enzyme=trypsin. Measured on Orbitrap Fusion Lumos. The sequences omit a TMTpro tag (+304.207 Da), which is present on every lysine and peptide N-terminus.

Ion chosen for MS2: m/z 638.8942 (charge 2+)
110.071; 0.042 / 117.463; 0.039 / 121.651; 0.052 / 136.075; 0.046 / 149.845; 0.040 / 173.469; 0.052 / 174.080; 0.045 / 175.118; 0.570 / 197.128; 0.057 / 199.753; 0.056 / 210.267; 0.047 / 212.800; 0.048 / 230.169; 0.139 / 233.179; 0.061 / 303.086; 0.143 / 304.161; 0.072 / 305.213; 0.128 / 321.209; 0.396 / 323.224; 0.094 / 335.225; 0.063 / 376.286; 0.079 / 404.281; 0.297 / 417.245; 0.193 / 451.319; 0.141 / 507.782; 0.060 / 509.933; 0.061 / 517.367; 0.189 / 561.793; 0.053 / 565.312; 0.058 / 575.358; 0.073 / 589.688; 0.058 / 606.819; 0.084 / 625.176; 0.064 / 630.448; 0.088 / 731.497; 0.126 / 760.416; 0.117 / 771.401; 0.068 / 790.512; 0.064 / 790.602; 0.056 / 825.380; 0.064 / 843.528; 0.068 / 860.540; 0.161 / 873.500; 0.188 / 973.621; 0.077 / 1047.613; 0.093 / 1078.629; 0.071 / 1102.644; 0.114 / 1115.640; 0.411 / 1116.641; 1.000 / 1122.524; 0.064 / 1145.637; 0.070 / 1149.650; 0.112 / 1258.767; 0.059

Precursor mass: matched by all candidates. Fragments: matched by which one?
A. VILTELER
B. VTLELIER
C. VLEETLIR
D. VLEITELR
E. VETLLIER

Answer: A
A count of matched b and y ions gives 11 for A, 7 for B, 5 for C, 7 for D and 7 for E.

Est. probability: 99%
Peak labels: 175.118 = y_1, 304.161 = y_2, 417.245 = y_3, 760.416 = y_6, 873.500 = y_7, 404.281 = b_1, 517.367 = b_2, 630.448 = b_3, 731.497 = b_4, 860.540 = b_5, 973.621 = b_6, 376.286 = a_1, 305.213 = cleaved tag